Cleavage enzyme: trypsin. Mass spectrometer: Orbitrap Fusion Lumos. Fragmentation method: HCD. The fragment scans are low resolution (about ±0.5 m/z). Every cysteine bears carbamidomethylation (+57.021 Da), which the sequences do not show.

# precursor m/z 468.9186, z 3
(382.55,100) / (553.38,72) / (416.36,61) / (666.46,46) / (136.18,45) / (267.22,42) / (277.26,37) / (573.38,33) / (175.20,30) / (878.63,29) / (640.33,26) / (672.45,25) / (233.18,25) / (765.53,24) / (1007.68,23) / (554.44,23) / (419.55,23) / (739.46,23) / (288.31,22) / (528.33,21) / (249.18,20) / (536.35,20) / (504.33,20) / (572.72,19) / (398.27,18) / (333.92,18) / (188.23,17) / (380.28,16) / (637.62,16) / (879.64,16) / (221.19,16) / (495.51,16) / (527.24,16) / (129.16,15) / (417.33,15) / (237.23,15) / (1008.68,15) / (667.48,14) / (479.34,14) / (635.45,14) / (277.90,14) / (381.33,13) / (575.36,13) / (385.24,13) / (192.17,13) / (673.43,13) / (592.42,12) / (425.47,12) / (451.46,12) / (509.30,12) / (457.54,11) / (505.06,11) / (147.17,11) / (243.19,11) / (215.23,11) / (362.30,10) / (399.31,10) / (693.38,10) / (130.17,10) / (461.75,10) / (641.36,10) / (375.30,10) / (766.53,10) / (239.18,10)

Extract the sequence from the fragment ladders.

The precursor sits at m/z 468.9186 with charge 3+, so the neutral mass is 1403.734 Da.

y ladder (C-terminus first), start = water + proton (19.018):
y1 175.20: +156.18 = R
y2 288.31: +113.11 = L/I
y3 416.36: +128.05 = K/Q
y4 553.38: +137.02 = H
y5 666.46: +113.08 = L/I
y6 765.53: +99.07 = V
y7 878.63: +113.10 = L/I
y8 1007.68: +129.05 = E
Remaining mass between the last y ion and MH+: 397.06 = a stretch of undetermined residues

From a start of one proton (1.007), the b ions read from the N-terminal end:
b? 527.24: +526.23 = a stretch of undetermined residues
b? 640.33: +113.09 = L/I
b? 739.46: +99.13 = V

These singly charged ions give only part of the sequence: [397.06]ELVLH(K/Q)LR. I and L are not distinguished.

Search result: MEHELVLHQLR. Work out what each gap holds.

The gap of 397.06 is MEH, calculated 397.142.
Calculated mass 1403.734 Da; observed 1403.734 Da.

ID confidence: near certain, 99%
Fragment matches: y1 (175.20); a2 (233.18); b2-H2O (243.19); y4(2+) (277.26); y2 (288.31); y5(2+) (333.92); y9(3+) (382.55); b3 or y3-H2O (398.27); y3 (416.36); y3 13C (417.33); b8(2+) or y8-H2O(2+) (495.51); y8(2+) (504.33); b4-H2O (509.30); b4 (527.24); y4-NH3 (536.35); y4 (553.38); y4 13C (554.44); y10(2+) (637.62); b5 (640.33); b5 13C (641.36); y5 (666.46); y5 13C (667.48); b6 (739.46); y6 (765.53); y6 13C (766.53); y7 (878.63); y7 13C (879.64); y8 (1007.68); y8 13C (1008.68)